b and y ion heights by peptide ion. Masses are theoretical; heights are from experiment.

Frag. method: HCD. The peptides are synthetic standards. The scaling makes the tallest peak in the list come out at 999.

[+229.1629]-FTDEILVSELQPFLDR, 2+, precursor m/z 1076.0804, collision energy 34
175.12 729 y1
290.15 60 y2
377.24 450 b1
403.23 50 y3
478.29 170 b2
550.30 40 y4
593.31 999 b3
647.35 440 y5
722.36 569 b4
775.41 90 y6
835.44 460 b5
888.49 210 y7
948.52 430 b6
1017.54 80 y8
1047.59 390 b7
1104.57 350 y9
1134.62 80 b8
1203.64 190 y10
1263.67 90 b9
1316.72 190 y11
1376.75 80 b10
1429.80 80 y12
1504.81 90 b11
1558.85 120 y13
1673.87 10 y14
1774.92 20 y15

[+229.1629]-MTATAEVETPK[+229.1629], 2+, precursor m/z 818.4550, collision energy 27
361.21 340 b1
376.28 100 y1
462.26 180 b2
473.33 999 y2
533.30 220 b3
574.38 370 y3
634.34 170 b4
703.42 220 y4
705.38 160 b5
802.49 180 y5
834.42 260 b6
931.53 100 y6
933.49 150 b7
1002.57 80 y7
1062.53 170 b8
1103.61 70 y8
1163.58 170 b9
1174.65 50 y9
1275.70 80 y10

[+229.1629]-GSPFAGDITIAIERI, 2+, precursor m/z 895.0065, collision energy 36
287.19 390 b1
288.20 420 y2
374.22 979 b2
417.25 80 y3
530.33 60 y4
601.37 170 y5
618.34 390 b4
689.38 250 b5
714.45 90 y6
746.40 70 b6
815.50 410 y7
829.46 310 b14^2
861.43 999 b7
928.58 749 y8
974.51 140 b8
1075.56 320 b9
1100.63 190 y10
1171.67 230 y11
1188.65 120 b10
1259.68 150 b11
1415.79 370 y13
1502.82 80 y14

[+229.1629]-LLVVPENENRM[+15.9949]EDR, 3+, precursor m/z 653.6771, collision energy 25
175.12 823 y1
290.15 735 y2
343.25 206 b1
418.69 411 y6^2
419.19 147 y3
456.34 118 b2
540.23 735 y8^2
555.41 294 b3
697.40 59 b10^2
702.81 59 y11^2
752.35 118 y12^2
808.89 235 y13^2
835.44 881 b12^2
880.57 294 b6
892.96 999 b13^2
1123.66 118 b8

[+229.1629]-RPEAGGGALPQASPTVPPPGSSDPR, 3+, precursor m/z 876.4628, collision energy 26
175.12 20 y1
272.17 999 y2
386.27 30 b1
406.70 20 y8^2
455.22 250 y9^2
463.26 10 b8^2
519.80 130 b9^2
568.32 30 b10^2
603.81 60 y12^2
632.35 170 b11^2
667.87 310 b12^2
711.39 689 b13^2
715.34 40 y7
759.91 20 b14^2
795.40 120 y16^2
810.44 250 b15^2
812.39 100 y8
859.97 659 b16^2
908.50 60 b17^2
909.44 909 y9
925.51 30 b8
1008.51 30 y10
1038.59 270 b9
1109.56 30 y11
1178.61 430 b23^2
1206.61 280 y12
1263.70 30 b11
1293.64 80 y13
1334.74 60 b12
1364.68 40 y14
1421.77 140 b13
1589.79 20 y16
1619.87 10 b15
1718.94 120 b16

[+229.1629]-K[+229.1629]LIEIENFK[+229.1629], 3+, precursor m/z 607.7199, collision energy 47
294.22 999 b1^2
350.76 949 b2^2
376.28 589 y1
407.30 509 b3^2
471.82 749 b4^2
523.34 240 y2
528.37 100 b5^2
587.43 280 b1
592.89 110 b6^2
637.39 180 y3
649.91 40 b7^2
700.51 140 b2
766.43 130 y4
813.60 80 b3
879.51 60 y5
942.64 140 b4
1008.56 50 y6
1055.72 20 b5
1121.64 20 y7
1184.77 20 b6
1234.72 10 y8
1298.81 10 b7

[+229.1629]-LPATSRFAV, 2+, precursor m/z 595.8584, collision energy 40
118.09 40 y1
189.12 60 y2
336.19 10 y3
343.25 849 b1
424.73 20 y8^2
428.27 230 b6^2
440.31 20 b2
492.29 30 y4
501.80 20 b7^2
511.34 170 b3
537.32 40 b8^2
579.32 40 y5
612.39 160 b4
680.37 60 y6
699.42 50 b5
751.41 70 y7
848.46 999 y8

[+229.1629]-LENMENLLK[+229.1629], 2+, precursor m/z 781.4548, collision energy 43
343.25 609 b1
376.28 999 y1
472.30 619 b2
489.36 450 y2
586.34 609 b3
602.44 190 y3
716.49 200 y4
717.38 270 b4
845.53 100 y5
846.42 370 b5
960.47 529 b6
976.57 70 y6
1073.55 220 b7
1090.61 70 y7
1186.63 90 b8
1219.66 60 y8

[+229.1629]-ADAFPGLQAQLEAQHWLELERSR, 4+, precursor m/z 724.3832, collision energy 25
175.12 20 y1
395.21 40 y6^2
416.23 20 b2
451.76 70 y7^2
487.27 120 b3
518.60 10 y12^3
544.80 10 y8^2
556.29 30 y13^3
598.98 40 y14^3
613.33 30 y9^2
622.66 130 y15^3
634.34 889 b4
665.34 130 y16^3
677.35 40 y10^2
703.04 70 y17^3
712.87 130 y11^2
754.40 390 y19^3
777.39 490 y12^2
788.41 609 b6
789.42 180 y6
803.42 10 y20^3
833.94 559 y13^2
897.97 629 y14^2
901.50 340 b7
902.51 140 y7
933.48 999 y15^2
997.51 549 y16^2
1029.56 100 b8
1054.06 40 y17^2
1082.57 120 y18^2
1100.59 60 b9
1131.09 60 y19^2
1228.65 20 b10

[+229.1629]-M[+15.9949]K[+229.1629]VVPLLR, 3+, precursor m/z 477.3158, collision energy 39
175.12 999 y1
288.20 62 y2
367.74 51 b2^2
377.21 21 b1
401.29 31 y3
417.27 124 b3^2
466.80 278 b4^2
498.34 381 y4
527.37 340 y7^2
571.87 41 b6^2
597.41 185 y5
696.48 165 y6

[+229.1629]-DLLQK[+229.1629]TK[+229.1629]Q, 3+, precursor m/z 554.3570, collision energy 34
147.08 400 y1
345.20 999 b1
458.28 350 b2
481.82 200 y4^2
504.33 240 y2
528.84 320 b5^2
545.85 370 y5^2
571.37 360 b3
579.37 190 b6^2
602.39 370 y6^2
605.38 250 y3
658.94 729 y7^2
699.42 190 b4

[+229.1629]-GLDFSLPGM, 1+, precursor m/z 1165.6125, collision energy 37
287.19 120 b1
304.13 60 y3
400.28 110 b2
515.30 999 b3
662.37 460 b4
749.40 769 b5
862.49 110 b6
1016.56 10 b8

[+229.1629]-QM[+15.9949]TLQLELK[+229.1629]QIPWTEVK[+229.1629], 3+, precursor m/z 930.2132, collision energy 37
358.23 310 b1
376.28 450 y1
475.34 290 y2
505.26 30 b2
604.39 170 y3
606.31 40 b3
705.43 280 y4
719.40 50 b4
780.47 80 b9^2
793.99 30 y9^2
844.49 100 b10^2
847.45 60 b5
850.53 40 y10^2
891.51 120 y5
901.04 50 b11^2
915.05 20 y11^2
960.54 30 b6
971.59 40 y12^2
988.57 999 y6
1035.62 10 y13^2
1089.58 50 b7
1092.16 60 y14^2
1101.65 100 y7
1142.69 10 y15^2
1202.67 20 b8
1229.71 60 y8
1586.97 20 y9